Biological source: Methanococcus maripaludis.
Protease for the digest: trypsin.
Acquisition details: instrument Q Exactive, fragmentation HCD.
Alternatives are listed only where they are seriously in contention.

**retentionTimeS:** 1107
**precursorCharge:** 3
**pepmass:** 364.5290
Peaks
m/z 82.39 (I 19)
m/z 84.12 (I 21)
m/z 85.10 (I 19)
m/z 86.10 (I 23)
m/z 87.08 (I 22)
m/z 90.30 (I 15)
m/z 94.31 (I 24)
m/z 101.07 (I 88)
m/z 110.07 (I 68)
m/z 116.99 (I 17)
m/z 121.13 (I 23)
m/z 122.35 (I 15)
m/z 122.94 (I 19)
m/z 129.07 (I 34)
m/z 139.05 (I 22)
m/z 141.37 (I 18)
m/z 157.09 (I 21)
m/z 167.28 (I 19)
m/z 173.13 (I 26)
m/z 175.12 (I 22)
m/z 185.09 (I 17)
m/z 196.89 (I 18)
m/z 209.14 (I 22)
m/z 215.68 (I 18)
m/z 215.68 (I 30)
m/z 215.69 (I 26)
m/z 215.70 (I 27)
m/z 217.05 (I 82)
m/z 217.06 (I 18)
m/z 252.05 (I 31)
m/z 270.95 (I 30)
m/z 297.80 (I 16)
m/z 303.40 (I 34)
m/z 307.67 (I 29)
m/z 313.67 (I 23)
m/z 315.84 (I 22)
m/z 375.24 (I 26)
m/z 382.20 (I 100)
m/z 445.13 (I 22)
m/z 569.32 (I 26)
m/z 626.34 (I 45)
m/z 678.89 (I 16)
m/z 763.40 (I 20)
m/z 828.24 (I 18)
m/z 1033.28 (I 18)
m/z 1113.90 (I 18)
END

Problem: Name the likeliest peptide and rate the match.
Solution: GATVHGH(+57.02)SLR
Conf.: 0.90

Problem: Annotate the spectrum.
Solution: 86.10: immonium L/I, 101.07: a2, 110.07: immonium H, 129.07: b2, 175.12: y1, 313.67: y5++, 375.24: y3, 382.20: y6++, 569.32: y4, 626.34: y5, 763.40: y6

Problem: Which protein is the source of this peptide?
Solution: Methyl-coenzyme M reductase subunit gamma (mcrG, A0A2L1CBG2), residues 156 to 165; number of other genes with the same peptide: 5.

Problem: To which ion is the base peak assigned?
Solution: Peak at m/z 382.20, assigned y6++: the last 6 residues (HGHSLR), charge 2+.

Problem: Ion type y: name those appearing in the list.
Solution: y1, y3, y4, y5 and y6.

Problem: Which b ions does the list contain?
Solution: b2.